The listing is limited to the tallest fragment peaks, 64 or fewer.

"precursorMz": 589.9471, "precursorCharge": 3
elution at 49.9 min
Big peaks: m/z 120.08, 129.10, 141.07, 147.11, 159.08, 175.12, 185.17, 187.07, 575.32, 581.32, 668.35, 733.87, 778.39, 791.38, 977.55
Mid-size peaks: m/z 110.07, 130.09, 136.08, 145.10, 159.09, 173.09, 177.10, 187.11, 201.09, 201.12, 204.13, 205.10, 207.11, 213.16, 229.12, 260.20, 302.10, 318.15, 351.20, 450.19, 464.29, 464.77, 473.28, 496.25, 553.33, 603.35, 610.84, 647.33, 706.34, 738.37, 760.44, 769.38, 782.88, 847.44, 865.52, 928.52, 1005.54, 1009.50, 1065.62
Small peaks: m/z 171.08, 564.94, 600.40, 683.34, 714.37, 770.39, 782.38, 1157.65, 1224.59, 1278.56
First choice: GEDMDDERLKDLFGK (prob. 99%)
Mods: none; Elemental formula: C74H118N20O28S; Bonds covered: 9 of 14; Residues the ladder does not order: G1-E2, E7-D11
Peak annotations: 120.08: F immonium; 129.10: y1-H2O; 130.09: y1-NH3; 147.11: y1; 159.08: a2; 187.07: b2; 187.11: y2-NH3; 204.13: y2; 302.10: b3; 351.20: y3; 464.29: y4; 553.33: y9++; 610.84: y10++; 668.35: y11++; 733.87: y12++; 782.38: y13-H2O++; 782.88: y13-H2O++ 13C; 791.38: y13++

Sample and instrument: The sample material stems from Homo sapiens. Frag. method: HCD.